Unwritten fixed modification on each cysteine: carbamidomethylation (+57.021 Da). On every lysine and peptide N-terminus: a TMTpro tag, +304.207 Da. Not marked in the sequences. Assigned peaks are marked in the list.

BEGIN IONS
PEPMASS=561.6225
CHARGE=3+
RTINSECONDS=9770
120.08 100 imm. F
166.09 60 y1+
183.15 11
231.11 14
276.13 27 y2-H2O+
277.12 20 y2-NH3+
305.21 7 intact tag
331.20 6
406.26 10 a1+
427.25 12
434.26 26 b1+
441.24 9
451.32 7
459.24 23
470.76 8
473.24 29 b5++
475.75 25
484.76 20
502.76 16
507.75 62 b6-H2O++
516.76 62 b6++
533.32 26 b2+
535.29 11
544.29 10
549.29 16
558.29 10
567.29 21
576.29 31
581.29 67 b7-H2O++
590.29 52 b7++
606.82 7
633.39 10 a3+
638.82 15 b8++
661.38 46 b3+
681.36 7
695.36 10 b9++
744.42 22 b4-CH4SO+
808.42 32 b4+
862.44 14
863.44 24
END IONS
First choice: EVQM[Oxidation]HSFPLQF 0.99
Mods: oxidation on M4
Formula: C71[13C]7H116N16[15N]2O21S
Theoretical neutral mass: 1681.8459 Da
Share of listed intensity explained: 69%
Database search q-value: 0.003
Source protein: Leucine-rich PPR motif-containing protein, mitochondrial (LRPPRC, P42704)
Location: 399-409
Organism: Homo sapiens
Observed mass: 1681.846 Da
Peptide ends: one end was not made by the enzyme
Order taken from the database: none

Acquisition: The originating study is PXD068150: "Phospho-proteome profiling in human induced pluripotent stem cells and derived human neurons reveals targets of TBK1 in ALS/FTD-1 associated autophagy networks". Organism of origin: Homo sapiens. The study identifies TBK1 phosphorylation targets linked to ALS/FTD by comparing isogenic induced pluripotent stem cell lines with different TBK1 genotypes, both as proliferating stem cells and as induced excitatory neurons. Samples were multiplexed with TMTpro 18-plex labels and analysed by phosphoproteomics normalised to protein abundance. Experimental condition: method: TMTpro 18-plex, Orbitrap HCD MS2. Proteolysis was carried out with trypsin. Precursor fragmentation: HCD.